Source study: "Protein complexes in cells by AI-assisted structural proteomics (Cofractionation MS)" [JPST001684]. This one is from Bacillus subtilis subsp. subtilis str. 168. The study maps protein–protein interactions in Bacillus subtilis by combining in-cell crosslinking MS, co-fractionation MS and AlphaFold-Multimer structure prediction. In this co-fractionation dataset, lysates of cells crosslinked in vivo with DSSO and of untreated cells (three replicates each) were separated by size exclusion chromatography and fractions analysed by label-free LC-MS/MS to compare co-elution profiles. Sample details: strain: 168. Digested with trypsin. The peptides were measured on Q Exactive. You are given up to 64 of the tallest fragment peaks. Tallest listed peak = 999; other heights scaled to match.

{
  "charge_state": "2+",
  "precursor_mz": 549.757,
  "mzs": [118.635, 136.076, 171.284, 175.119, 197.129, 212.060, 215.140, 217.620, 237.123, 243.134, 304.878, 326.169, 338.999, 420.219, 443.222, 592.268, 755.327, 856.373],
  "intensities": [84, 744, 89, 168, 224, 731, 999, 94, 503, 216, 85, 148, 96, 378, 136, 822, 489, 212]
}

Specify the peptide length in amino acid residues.
Number of residues: 10.

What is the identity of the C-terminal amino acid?
Arginine, R.

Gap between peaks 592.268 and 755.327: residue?
Spacing 163.059 -> tyrosine (Y), residue mass 163.063.

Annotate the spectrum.
Imm-Y 136.076 | y1 175.119 | a2 215.140 | b2 243.134 | b3-H2O 326.169 | y4 420.219 | y6 592.268 | y7 755.327 | y8 856.373

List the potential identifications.
* ELTYGDASSR (near certain, 99%)

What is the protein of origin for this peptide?
Peroxide operon regulator (perR, P71086), residues 74 to 83.

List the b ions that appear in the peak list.
b2.

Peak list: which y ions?
y1, y4, y6, y7 and y8.

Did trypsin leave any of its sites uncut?
There are none.